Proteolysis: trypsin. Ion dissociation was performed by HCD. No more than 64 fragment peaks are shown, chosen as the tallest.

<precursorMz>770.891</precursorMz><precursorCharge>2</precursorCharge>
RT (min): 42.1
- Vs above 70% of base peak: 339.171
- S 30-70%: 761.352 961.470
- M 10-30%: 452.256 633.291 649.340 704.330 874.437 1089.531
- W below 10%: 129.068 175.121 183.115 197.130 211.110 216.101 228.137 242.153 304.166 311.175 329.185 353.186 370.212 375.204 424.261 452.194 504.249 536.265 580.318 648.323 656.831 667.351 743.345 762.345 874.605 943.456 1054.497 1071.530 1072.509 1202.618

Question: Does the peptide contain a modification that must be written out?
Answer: The answer is yes: cyclisation to pyroglutamate on the N-terminus.

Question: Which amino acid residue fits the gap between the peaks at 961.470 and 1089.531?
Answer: The residue mass of glutamine (Q) is 128.059, which matches the gap of 128.061.

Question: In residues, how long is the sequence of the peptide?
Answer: 14 residues in total.

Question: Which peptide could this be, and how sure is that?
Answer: [-17.0265]-QVQLQSLGAEEAER, secure

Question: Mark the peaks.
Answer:
y1	175.121
y2	304.166
y3	375.204
y4	504.249
y5	633.291
y6	704.330
y7	761.352
y8	874.437
y9	961.470
y10	1089.531
y11	1202.618
b2	211.110
b3	339.171
b4	452.256
b5	580.318
b6	667.351
y7-H2O	743.345
y9-H2O	943.456
y10-H2O	1071.530
y10-NH3	1072.509
y10-H2O(2+)	536.265
y12-H2O(2+)	656.831
b6-H2O	649.340
a2	183.115
a3	311.175
a4	424.261
internal GA	129.068
internal QS	216.101
internal VQ	228.137
internal QL	242.153
internal LQS	329.185
internal QLQ	370.212